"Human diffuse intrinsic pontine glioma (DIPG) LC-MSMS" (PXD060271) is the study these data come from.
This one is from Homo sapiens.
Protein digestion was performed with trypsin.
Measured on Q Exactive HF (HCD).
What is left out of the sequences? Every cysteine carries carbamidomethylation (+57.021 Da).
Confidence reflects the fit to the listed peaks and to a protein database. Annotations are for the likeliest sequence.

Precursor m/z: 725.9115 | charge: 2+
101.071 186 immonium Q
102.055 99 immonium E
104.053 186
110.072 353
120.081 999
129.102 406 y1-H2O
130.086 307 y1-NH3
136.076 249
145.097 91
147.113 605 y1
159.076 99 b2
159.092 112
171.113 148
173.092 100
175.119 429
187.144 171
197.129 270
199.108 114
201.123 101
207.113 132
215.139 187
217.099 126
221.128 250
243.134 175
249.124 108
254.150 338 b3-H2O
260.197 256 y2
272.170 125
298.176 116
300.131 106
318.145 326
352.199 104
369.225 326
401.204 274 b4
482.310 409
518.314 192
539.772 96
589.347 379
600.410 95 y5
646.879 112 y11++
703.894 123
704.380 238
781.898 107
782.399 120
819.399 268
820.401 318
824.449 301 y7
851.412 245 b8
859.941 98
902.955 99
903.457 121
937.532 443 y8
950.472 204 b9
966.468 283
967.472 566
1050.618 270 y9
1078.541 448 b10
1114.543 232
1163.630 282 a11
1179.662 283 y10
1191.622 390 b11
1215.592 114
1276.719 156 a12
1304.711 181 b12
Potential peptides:
1. GTIEILSDVQLIK and a sodium ion in place of a proton (+21.982 Da), position not fixed by the fragments - 90%
Measured neutral mass: 1449.808 Da